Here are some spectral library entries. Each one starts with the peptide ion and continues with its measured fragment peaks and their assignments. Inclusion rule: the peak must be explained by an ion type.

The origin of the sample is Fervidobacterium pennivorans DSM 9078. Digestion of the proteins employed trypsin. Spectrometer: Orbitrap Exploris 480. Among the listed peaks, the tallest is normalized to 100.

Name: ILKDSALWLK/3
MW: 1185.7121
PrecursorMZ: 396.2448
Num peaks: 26
129.102 100 y(1)-H2O
130.086 24 y(1)-NH3
147.113 52 y(1)
159.091 23 immonium W
199.180 12 a(2)
215.128 3 y(3)-NH3(2+)
227.176 3 b(2)
242.185 8 y(2)-H2O
260.197 25 y(2)
274.105 6 int DSA
357.213 3 int LKD
387.186 10 int DSAL
402.199 5 int KDSA
446.275 22 y(3)
472.265 9 y(8)-NH3(2+)
480.778 15 y(8)(2+)
537.320 7 y(9)(2+)
557.329 2 b(5)
559.361 10 y(4)
628.363 7 b(6)
630.399 4 y(5)
717.429 7 y(6)
741.451 3 b(7)
814.447 7 y(7)-H2O
832.453 35 y(7)
960.555 7 y(8)
Confidence: almost certain, 99%

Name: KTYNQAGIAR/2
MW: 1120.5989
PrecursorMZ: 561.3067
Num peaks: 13
136.076 14 immonium Y
158.092 23 y(1)-NH3
175.119 59 y(1)
212.138 9 b(2)-H2O
246.159 9 y(2)
416.262 24 y(4)
487.298 27 y(5)
552.795 26 prec-NH3(2+)
615.362 27 y(6)
729.397 49 y(7)
892.462 100 y(8)
975.484 12 y(9)-H2O
993.507 98 y(9)
Confidence: almost certain, 99%

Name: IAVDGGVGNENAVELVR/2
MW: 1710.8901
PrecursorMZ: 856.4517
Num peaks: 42
143.118 4 int AV-CO
157.133 17 a(2)
171.113 5 int AV
175.119 22 y(1)
185.128 49 b(2)
186.129 3 b(2) iso1
215.101 3 int VD
229.119 3 int VE
230.076 6 int DGG
243.133 2 int EL
272.124 3 int VDG
274.188 7 y(2)
284.197 4 b(3)
286.139 9 int AVD
301.113 2 int GNE
329.146 12 int VDGG
343.161 4 int AVDG
387.275 7 y(3)
399.223 5 b(4)
400.184 8 int VGNE
414.198 7 int ENAV
485.272 6 a(6)
513.265 8 b(6)
516.315 15 y(4)
615.387 7 y(5)
686.417 8 y(6)
783.429 3 y(7)-NH3
800.463 20 y(7)
847.443 4 prec-H2O(2+)
894.429 2 b(10)-H2O
929.508 16 y(8)
1026.523 4 y(9)-NH3
1043.549 18 y(9)
1083.533 8 y(10)-NH3
1100.568 100 y(10)
1199.641 18 y(11)
1256.654 15 y(12)
1296.662 4 y(13)-NH3
1313.678 36 y(13)
1411.676 5 y(14)-NH3
1428.706 41 y(14)
1527.772 9 y(15)
Confidence: almost certain, 99%

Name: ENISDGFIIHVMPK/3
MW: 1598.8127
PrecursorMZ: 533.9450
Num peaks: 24
120.081 100 immonium F
129.102 46 y(1)-H2O
130.087 10 y(1)-NH3
147.113 24 y(1)
216.099 5 a(2)
226.083 25 b(2)-H2O
226.155 8 y(2)-H2O
244.094 24 b(2)
244.165 48 y(2)
260.088 12 int SDG
318.183 7 int GFI
320.126 8 int DGF
350.220 10 int IHV
368.175 5 int HVM
375.206 17 y(3)
463.302 8 int IIHV
474.275 10 y(4)
481.260 6 int IHVM
521.307 6 y(9)(2+)
611.335 24 y(5)
622.328 7 y(11)(2+)
724.416 28 y(6)
837.494 17 y(7)
1041.609 5 y(9)
Confidence: almost certain, 99%

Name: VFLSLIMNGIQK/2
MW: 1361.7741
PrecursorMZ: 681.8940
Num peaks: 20
120.081 97 immonium F
129.102 100 y(1)-H2O
130.086 6 y(1)-NH3
147.112 7 y(1)
219.149 40 a(2)
247.143 45 b(2)
257.160 5 y(2)-H2O
258.145 11 y(2)-NH3
275.171 7 y(2)
358.216 4 int LIM
371.231 6 y(3)-NH3
429.247 6 b(4)-H2O
445.275 7 y(4)
559.320 8 y(5)
672.895 77 prec-H2O(2+)
690.362 19 y(6)
803.441 20 y(7)
916.537 14 y(8)
1003.557 23 y(9)
1116.647 16 y(10)
Confidence: almost certain, 99%